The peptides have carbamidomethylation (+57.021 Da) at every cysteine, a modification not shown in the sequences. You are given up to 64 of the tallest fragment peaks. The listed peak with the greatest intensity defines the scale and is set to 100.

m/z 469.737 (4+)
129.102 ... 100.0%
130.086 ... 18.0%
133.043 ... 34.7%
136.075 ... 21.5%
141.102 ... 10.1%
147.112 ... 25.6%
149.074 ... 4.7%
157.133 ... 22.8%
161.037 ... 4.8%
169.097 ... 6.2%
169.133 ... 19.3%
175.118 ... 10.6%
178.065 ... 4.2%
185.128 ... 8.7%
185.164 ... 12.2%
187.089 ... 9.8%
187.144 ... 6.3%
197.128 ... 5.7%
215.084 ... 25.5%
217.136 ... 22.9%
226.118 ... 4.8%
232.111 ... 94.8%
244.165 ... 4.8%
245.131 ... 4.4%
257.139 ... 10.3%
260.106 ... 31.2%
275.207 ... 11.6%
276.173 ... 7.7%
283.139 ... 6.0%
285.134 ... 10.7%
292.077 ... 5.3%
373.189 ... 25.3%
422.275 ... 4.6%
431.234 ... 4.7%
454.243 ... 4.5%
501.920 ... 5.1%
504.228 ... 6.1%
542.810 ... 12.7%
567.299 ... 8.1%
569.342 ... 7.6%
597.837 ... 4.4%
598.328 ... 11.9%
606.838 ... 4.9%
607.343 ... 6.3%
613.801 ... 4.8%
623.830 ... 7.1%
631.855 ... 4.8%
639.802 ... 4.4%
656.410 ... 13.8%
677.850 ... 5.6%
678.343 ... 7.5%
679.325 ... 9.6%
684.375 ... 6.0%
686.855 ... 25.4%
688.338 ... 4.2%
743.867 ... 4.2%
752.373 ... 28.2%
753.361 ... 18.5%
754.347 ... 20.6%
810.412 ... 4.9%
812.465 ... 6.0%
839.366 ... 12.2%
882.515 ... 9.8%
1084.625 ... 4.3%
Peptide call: CVIMCQGSKKDFFKK (99%)
Modifications: only the fixed ones
Calculated monoisotopic mass: 1874.9205 Da
Explained intensity: 60%
Bond coverage: 11 of 14
Protein match: U5 small nuclear ribonucleoprotein 200 kDa helicase (Snrnp200, Q6P4T2)
Residues: 1702-1716
Measured neutral mass: 1874.919 Da
Order not fixed by the main ion series: C1-V2, G7-K9
Fragment matches: 129.102 (y1-H2O) | 130.086 (y1-NH3) | 133.043 (a1) | 147.112 (y1) | 217.136 (internal-IM-CO) | 232.111 (a2) | 245.131 (internal-IM) | 260.106 (b2) | 275.207 (y2) | 276.173 (internal-FK) | 292.077 (internal-MC) | 373.189 (b3) | 422.275 (y3) | 501.920 (y12^3) | 504.228 (b4) | 542.810 (y9^2) | 569.342 (y4) | 597.837 (y10-H2O^2) | 598.328 (y10-NH3^2) | 606.838 (y10^2) | 607.343 (y10^2 M+1) | 677.850 (y11-H2O^2) | 678.343 (y11-NH3^2) | 684.375 (y5) | 686.855 (y11^2) | 743.867 (y12-NH3^2) | 752.373 (y12^2) | 812.465 (y6)

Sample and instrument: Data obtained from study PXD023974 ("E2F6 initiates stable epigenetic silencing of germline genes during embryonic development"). Organism of origin: Mus musculus. Conditions of this sample: strain: E14TG2a embryonic stem cells; material: nuclear extract; genotype: 3xHA-E2F6 expressing; treatment: anti-HA immunoprecipitation. The measurements were made on Q Exactive Plus.